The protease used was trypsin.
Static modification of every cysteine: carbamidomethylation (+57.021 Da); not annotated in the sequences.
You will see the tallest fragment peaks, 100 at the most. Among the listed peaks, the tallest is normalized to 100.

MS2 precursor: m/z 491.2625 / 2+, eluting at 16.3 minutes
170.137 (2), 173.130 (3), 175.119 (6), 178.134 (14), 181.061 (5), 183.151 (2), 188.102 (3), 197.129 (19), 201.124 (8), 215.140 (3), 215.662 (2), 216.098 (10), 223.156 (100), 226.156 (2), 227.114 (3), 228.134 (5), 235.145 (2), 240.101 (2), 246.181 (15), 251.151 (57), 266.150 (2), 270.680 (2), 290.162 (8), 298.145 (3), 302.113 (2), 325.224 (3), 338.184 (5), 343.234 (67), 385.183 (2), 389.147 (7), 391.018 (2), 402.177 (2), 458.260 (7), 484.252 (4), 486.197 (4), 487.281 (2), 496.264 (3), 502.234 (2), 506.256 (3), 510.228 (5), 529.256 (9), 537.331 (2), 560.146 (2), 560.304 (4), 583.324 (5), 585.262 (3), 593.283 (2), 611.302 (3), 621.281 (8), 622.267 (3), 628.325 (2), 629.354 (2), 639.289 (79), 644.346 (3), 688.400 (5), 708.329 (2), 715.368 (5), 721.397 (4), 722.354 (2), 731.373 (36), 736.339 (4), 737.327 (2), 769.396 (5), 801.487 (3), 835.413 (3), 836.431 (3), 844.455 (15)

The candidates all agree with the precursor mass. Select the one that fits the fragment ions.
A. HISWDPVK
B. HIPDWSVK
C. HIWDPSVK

Best fit: A
Matched b and y ion counts: 11 for A, 6 for B and 6 for C.

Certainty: 99%
What each peak is:
| m/z | ion |
|---|---|
| 246.181 | y(2) |
| 343.234 | y(3) |
| 458.260 | y(4) |
| 644.346 | y(5) |
| 731.373 | y(6) |
| 844.455 | y(7) |
| 251.151 | b(2) |
| 338.184 | b(3) |
| 639.289 | b(5) |
| 736.339 | b(6) |
| 835.413 | b(7) |
| 325.224 | y(3)-H2O |
| 506.256 | b(4)-H2O |
| 621.281 | b(5)-H2O |
| 223.156 | a(2) |
| 173.130 | internal IS-CO |
| 197.129 | internal PV |
| 201.124 | internal IS |
| 302.113 | internal WD |
| 389.147 | internal SWD |
| 486.197 | internal SWDP |